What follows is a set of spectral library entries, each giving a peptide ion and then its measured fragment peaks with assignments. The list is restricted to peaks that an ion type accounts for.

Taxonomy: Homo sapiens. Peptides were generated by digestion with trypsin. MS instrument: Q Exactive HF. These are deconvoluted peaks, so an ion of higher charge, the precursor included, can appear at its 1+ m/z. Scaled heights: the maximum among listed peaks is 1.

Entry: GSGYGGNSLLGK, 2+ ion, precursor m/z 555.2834
* 745.418 -> 1.00 "y8"
* 204.134 -> 0.42 "y2"
* 317.217 -> 0.34 "y3"
* 688.398 -> 0.26 "y7"
* 184.072 -> 0.23 "b3-H2O"
* 147.113 -> 0.16 "y1"
* 202.083 -> 0.11 "b3"
* 145.062 -> 0.10 "b2"
* 965.501 -> 0.08 "y10"
How sure: 99%

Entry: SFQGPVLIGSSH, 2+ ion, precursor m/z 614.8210
* 207.113 -> 1.00 "a2"
* 387.163 -> 0.49 "y4"
* 156.077 -> 0.40 "y1"
* 866.474 -> 0.34 "y9"
* 500.244 -> 0.32 "y5"
* 235.107 -> 0.21 "b2"
* 809.446 -> 0.18 "y8"
* 169.133 -> 0.15 "int PV-CO"
* 243.108 -> 0.13 "y2"
* 186.087 -> 0.12 "int QG"
* 330.141 -> 0.11 "y3"
* 197.128 -> 0.10 "int PV"
* 977.491 -> 0.10 "y10-NH3"
* 276.132 -> 0.09 "int FQ"
* 171.112 -> 0.09 "int IG"
* 254.148 -> 0.08 "int GPV"
* 488.761 -> 0.07 "y10-H2O++"
* 367.235 -> 0.07 "int GPVL"
* 225.097 -> 0.07 "y2-H2O"
* 310.211 -> 0.06 "int PVL"
* 712.392 -> 0.05 "y7"
* 369.149 -> 0.05 "y4-H2O"
How sure: 99%

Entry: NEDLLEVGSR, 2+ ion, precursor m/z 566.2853
* 175.119 -> 1.00 "y1"
* 547.286 -> 0.84 "y5"
* 216.098 -> 0.71 "a2"
* 660.370 -> 0.70 "y6"
* 888.468 -> 0.58 "y8"
* 244.092 -> 0.54 "b2"
* 418.238 -> 0.51 "y4"
* 359.118 -> 0.37 "b3"
* 773.444 -> 0.33 "y7"
* 226.081 -> 0.27 "b2-H2O"
* 319.173 -> 0.24 "y3"
* 158.092 -> 0.24 "y1-NH3"
How sure: 99%

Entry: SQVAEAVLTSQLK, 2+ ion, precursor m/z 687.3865
* 216.098 -> 1.00 "b2"
* 1059.585 -> 0.21 "y10"
* 147.113 -> 0.18 "y1"
* 315.165 -> 0.18 "b3"
* 576.334 -> 0.15 "y5"
* 199.070 -> 0.14 "b2-NH3"
* 1158.684 -> 0.14 "y11"
* 859.523 -> 0.12 "y8"
* 689.421 -> 0.11 "y6"
* 988.579 -> 0.11 "y9"
* 788.474 -> 0.11 "y7"
* 475.286 -> 0.10 "y4"
* 298.142 -> 0.10 "b3-NH3"
* 371.190 -> 0.09 "int VAEA"
How sure: 99%